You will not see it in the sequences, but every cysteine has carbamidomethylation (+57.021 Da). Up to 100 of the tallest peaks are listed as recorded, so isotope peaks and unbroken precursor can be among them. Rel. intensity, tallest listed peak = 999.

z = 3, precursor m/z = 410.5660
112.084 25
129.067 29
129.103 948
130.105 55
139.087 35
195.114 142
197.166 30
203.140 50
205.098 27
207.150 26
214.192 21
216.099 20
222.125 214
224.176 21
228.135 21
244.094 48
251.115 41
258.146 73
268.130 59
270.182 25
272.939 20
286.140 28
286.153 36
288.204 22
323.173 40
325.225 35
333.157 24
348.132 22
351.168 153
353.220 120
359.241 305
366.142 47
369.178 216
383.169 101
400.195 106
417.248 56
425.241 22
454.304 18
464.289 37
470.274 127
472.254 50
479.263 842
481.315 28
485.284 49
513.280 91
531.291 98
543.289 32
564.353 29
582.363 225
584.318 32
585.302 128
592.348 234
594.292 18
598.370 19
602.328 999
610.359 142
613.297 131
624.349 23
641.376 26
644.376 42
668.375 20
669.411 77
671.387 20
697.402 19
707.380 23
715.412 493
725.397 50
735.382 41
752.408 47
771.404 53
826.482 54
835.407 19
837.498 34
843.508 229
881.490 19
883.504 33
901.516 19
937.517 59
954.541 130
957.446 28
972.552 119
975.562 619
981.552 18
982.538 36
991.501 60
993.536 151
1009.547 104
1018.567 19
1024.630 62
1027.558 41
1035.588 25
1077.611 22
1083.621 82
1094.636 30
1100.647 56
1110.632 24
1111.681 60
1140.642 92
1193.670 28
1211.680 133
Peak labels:
602.328	y5+
715.412	y6+
359.241	y3+
843.508	y7+
369.178	b3-H2O+
610.359	b5-H2O+
954.541	y8-H2O+
585.302	y5-NH3+
470.274	y4-H2O+
972.552	y8+
400.195	internal NER
1009.547	b8-H2O+
1140.642	b9+
513.280	internal LNER
1083.621	y9-NH3+
258.146	b2+
1100.647	y9+
826.482	y7-NH3+
203.140	y2+
1027.558	b8+
584.318	y5-H2O+
697.402	y6-H2O+
Rank 1: EKEKLNERLA - 99%
Mods: none | Error: -1.1 ppm | Explained intensity: 37% | Bond coverage: 8 of 9 | Specificity: one end was not made by the enzyme | Order not shown by the fragments: N6-E7

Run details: Sample species: Caenorhabditis elegans. Cleavage enzyme: chymotrypsin.